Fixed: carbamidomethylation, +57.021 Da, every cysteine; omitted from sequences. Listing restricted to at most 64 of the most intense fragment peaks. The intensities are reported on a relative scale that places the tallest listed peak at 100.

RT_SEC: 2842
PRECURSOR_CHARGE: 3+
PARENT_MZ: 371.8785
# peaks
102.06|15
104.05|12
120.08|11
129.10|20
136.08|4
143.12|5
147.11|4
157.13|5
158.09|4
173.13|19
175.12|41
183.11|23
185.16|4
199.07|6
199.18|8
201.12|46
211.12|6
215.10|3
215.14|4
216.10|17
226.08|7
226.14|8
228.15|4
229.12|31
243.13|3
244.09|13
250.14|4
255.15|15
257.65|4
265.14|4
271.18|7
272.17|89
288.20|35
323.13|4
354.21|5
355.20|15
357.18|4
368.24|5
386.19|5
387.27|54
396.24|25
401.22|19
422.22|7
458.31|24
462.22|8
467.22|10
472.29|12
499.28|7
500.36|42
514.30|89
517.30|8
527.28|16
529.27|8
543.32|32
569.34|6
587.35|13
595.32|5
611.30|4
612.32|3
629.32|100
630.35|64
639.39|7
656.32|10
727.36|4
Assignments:
| m/z | ion |
|---|---|
| 102.06 | imm. E |
| 104.05 | imm. M |
| 158.09 | y1-NH3 |
| 175.12 | y1 |
| 211.12 | b2-NH3 |
| 228.15 | b2 |
| 271.18 | y2-NH3 |
| 288.20 | y2 |
| 368.24 | a4 |
| 387.27 | y3 |
| 396.24 | b4 |
| 458.31 | y4 |
| 499.28 | a5 |
| 527.28 | b5 |
| 569.34 | y5-H2O |
| 587.35 | y5 |
| 656.32 | b6 |
| 727.36 | b7 |
Interpretation: ARPAMEAVIR
Confidence in the match: near certain
Modified residues: none | Elemental formula: C47H84N16O13S | Calculated monoisotopic mass: 1112.6124 Da | Mass error: +1.1 ppm | Bonds covered: 7 of 9 | Measured neutral mass: 1112.614 Da

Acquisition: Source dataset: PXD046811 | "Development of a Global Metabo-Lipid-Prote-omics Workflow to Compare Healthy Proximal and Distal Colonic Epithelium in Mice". The sample was taken from Mus musculus. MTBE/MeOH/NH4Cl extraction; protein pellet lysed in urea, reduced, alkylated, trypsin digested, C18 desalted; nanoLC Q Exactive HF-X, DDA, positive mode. Sample details: genotype: wild type; health: healthy. Digestion was done with trypsin. Acquisition details: instrument Q Exactive HF-X, fragmentation HCD.